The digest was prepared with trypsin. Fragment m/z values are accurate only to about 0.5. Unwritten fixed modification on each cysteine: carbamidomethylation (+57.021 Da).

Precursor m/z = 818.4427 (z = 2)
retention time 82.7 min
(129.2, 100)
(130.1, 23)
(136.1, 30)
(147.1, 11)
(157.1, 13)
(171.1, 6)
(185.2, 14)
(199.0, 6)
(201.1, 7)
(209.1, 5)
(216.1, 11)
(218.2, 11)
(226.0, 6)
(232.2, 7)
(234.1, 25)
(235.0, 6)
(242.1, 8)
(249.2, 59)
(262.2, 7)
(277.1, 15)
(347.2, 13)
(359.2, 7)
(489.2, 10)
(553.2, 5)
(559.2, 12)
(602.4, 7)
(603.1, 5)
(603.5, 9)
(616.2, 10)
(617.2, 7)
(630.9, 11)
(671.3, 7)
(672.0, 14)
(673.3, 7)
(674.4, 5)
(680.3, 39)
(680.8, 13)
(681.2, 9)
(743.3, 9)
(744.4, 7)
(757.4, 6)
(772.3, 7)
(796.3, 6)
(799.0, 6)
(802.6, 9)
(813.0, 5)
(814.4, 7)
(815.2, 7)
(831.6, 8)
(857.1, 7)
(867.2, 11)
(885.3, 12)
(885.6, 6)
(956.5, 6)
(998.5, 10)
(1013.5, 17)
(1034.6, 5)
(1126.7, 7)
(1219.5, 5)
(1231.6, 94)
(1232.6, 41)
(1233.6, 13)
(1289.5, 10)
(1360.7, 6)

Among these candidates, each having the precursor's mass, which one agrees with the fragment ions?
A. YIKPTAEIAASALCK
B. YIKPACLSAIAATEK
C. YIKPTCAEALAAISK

C, YIKPTCAEALAAISK.

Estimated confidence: near certain
Peaks accounted for: 129.2 = y1-H2O; 147.1 = y1; 216.1 = y2-H2O; 234.1 = y2; 249.2 = a2; 277.1 = b2; 347.2 = y3; 489.2 = y5; 602.4 = y6; 616.2 = y12²⁺; 673.3 = y7; 680.3 = y13²⁺; 802.6 = y8; 1034.6 = b9; 1231.6 = y12; 1232.6 = y12+i; 1289.5 = b12